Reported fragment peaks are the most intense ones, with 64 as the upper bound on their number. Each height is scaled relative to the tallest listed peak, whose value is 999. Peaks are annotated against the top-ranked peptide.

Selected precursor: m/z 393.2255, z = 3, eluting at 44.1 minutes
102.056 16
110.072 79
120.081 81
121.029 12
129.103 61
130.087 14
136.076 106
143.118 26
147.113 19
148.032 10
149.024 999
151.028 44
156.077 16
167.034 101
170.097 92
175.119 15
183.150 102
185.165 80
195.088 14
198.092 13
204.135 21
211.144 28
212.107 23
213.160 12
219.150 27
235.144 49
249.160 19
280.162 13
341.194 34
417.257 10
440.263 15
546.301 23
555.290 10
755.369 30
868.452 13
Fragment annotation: 147.11 y1 | 204.14 y2 | 341.19 y3 | 440.26 y4 | 555.29 y5 | 755.37 y7 | 868.45 y8 | 213.16 b2 | 129.10 y1-H2O | 130.09 y1-NH3 | 185.17 a2 | 102.06 immonium E | 110.07 immonium H
Suggested sequence: LVPLAEDVHGK
Certainty: high
Error: +3.7 ppm | Matched intensity: 18% | Cleavages seen: 8 of 10 | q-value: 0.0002 | Organism: Equus caballus | Observed mass: 1176.655 Da | Residues the ladder does not order: L1-V2, A5-E6

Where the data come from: Species of origin: Equus caballus. Synovial fluid from horses with varying osteoarthritis severity was analysed by label-free proteomics, both native and after ProteoMiner depletion. The study aims to find protein markers that stratify osteoarthritis severity. The digestion used trypsin. The experiment used Q Exactive as its mass spectrometer.